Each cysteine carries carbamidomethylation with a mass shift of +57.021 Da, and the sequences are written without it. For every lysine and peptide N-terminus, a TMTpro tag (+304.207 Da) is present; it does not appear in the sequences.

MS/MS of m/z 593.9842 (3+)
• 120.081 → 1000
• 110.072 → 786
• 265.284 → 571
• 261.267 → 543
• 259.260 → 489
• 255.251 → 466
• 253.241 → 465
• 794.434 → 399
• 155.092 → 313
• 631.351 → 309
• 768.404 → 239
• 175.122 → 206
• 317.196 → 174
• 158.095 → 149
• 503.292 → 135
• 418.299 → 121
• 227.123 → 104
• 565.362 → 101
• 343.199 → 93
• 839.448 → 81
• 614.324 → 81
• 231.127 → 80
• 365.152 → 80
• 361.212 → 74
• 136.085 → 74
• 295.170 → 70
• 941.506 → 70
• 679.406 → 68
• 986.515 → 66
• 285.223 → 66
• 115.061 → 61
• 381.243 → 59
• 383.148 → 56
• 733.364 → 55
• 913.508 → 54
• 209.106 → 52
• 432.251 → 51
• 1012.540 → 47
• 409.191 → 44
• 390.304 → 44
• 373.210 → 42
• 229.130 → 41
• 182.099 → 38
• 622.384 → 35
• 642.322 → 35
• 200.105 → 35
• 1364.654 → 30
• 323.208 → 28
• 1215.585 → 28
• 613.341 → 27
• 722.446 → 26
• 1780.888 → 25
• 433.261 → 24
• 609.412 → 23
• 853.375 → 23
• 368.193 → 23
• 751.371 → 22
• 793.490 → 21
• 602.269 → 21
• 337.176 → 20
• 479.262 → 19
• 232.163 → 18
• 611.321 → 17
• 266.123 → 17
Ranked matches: {"LFGGDFAHQASVAR": 0.99}
Formula: C74[13C]7H123N21[15N]2O22 | Bonds covered: 11 of 13 | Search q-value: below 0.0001 | Residues the ladder does not order: S11-A13
Fragment assignments:
• 120.081 → 1000 F immonium
• 110.072 → 786 H immonium
• 265.284 → 571 unknown
• 261.267 → 543 unknown
• 259.260 → 489 unknown
• 255.251 → 466 unknown
• 253.241 → 465 unknown
• 794.434 → 399 b5
• 155.092 → 313 unknown
• 631.351 → 309 y6
• 768.404 → 239 y7
• 175.122 → 206 y1
• 317.196 → 174 unknown
• 158.095 → 149 y1-NH3
• 503.292 → 135 y5
• 418.299 → 121 b1
• 227.123 → 104 unknown
• 565.362 → 101 b2
• 343.199 → 93 unknown
• 839.448 → 81 y8
• 614.324 → 81 y6-NH3
• 231.127 → 80 unknown
• 365.152 → 80 unknown
• 361.212 → 74 unknown
• 136.085 → 74 unknown
• 295.170 → 70 unknown
• 941.506 → 70 b6
• 679.406 → 68 b4
• 986.515 → 66 y9
• 285.223 → 66 unknown
• 115.061 → 61 unknown
• 381.243 → 59 unknown
• 383.148 → 56 unknown
• 733.364 → 55 unknown
• 913.508 → 54 a6
• 209.106 → 52 unknown
• 432.251 → 51 y4
• 1012.540 → 47 b7
• 409.191 → 44 unknown
• 390.304 → 44 a1
• 373.210 → 42 unknown
• 229.130 → 41 y2-NH3
• 182.099 → 38 unknown
• 622.384 → 35 b3
• 642.322 → 35 unknown
• 200.105 → 35 unknown
• 1364.654 → 30 unknown
• 323.208 → 28 unknown
• 1215.585 → 28 y12
• 613.341 → 27 y6-H2O
• 722.446 → 26 unknown
• 1780.888 → 25 unknown
• 433.261 → 24 unknown
• 609.412 → 23 unknown
• 853.375 → 23 unknown
• 368.193 → 23 unknown
• 751.371 → 22 y7-NH3
• 793.490 → 21 unknown
• 602.269 → 21 unknown
• 337.176 → 20 unknown
• 479.262 → 19 unknown
• 232.163 → 18 unknown
• 611.321 → 17 unknown
• 266.123 → 17 HQ internal

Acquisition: The sample was sourced from Cricetulus griseus. Sample details: run type: fraction series; strain: CHO-K1 GS; material: cells; extract: tryptic peptides, high pH reversed-phase fraction; fraction: fraction 4. Proteins were proteolysed with trypsin. Run on timsTOF Pro.